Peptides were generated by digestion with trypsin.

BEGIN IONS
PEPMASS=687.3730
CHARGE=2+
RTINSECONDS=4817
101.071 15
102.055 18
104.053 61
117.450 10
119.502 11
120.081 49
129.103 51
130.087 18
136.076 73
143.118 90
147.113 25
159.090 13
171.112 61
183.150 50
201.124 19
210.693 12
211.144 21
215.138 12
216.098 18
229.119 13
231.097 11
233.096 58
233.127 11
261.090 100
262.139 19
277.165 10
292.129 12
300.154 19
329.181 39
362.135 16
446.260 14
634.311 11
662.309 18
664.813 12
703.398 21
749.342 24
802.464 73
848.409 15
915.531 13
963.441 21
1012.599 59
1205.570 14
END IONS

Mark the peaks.
102.055  imm(E)
104.053  imm(M)
129.103  y1-H2O
130.087  y1-NH3
147.113  y1
233.096  a2
261.090  b2
262.139  y2
300.154  internal-ALD
329.181  internal-SGIA
362.135  b3
446.260  y4
703.398  y7
802.464  y8
1012.599  y10

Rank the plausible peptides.
METPIVSGIALDK (firm, 99%)

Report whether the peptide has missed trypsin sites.
No missed cleavages.

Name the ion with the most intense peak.
Assignment for m/z 261.090: b2, i.e. the first 2 residues (ME), charge 1+.

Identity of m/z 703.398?
m/z 703.398 = y7; the last 7 residues (SGIALDK), charge 1+.

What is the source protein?
Aspartokinase (lysC, O25827, Helicobacter pylori), residues 250 to 262.